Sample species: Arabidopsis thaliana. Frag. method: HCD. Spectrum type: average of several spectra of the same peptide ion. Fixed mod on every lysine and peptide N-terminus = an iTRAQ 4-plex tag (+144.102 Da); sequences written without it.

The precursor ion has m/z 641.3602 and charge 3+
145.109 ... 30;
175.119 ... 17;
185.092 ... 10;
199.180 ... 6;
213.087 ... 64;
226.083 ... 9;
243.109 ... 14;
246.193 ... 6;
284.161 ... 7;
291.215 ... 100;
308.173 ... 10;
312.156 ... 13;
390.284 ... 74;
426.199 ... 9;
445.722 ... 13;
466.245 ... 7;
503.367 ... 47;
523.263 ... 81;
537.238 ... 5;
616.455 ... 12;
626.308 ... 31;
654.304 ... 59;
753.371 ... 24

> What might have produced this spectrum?
- YTGGMVPDVNQIIVK | 0.99

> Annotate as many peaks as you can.
m/z 291.215: y1
m/z 390.284: y2
m/z 503.367: y3
m/z 616.455: y4
m/z 308.173: b1
m/z 466.245: b3
m/z 523.263: b4
m/z 654.304: b5
m/z 753.371: b6
m/z 626.308: a5
m/z 185.092: internal-PD-28
m/z 213.087: internal-PD
m/z 243.109: internal-NQ
m/z 312.156: internal-VPD
m/z 426.199: internal-PDVN
m/z 145.109: whole tag